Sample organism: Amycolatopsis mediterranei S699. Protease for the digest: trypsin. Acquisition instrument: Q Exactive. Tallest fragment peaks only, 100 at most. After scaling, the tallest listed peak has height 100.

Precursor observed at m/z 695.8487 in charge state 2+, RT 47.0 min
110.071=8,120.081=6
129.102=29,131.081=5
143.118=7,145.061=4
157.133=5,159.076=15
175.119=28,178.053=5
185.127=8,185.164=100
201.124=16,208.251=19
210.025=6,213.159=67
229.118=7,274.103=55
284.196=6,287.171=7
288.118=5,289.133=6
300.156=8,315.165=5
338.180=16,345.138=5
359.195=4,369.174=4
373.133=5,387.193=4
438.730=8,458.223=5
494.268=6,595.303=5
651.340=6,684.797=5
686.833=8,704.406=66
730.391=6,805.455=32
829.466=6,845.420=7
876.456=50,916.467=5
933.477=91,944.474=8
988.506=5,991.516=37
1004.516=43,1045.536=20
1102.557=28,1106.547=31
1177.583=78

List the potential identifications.
SADLAGPGAFETVR
P(correct): 0.90
Also possible: none

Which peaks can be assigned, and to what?
120.081 -> Imm-F | 131.081 -> a2 | 159.076 -> b2 | 175.119 -> y1 | 274.103 -> b3 | 300.156 -> internal-ADL | 369.174 -> b4-H2O | 438.730 -> y8++ | 458.223 -> b5 | 651.340 -> y5 | 876.456 -> y8 | 933.477 -> y9 | 1004.516 -> y10
Likely also present: VLADGETPIGVYR, 2+, precursor 695.37. Ions: 213.159 -> b2 | 284.196 -> b3 | 338.180 -> y2 | 494.268 -> y4 | 704.406 -> y6 | 805.455 -> y7 | 991.516 -> y9 | 1106.547 -> y10 | 1177.583 -> y11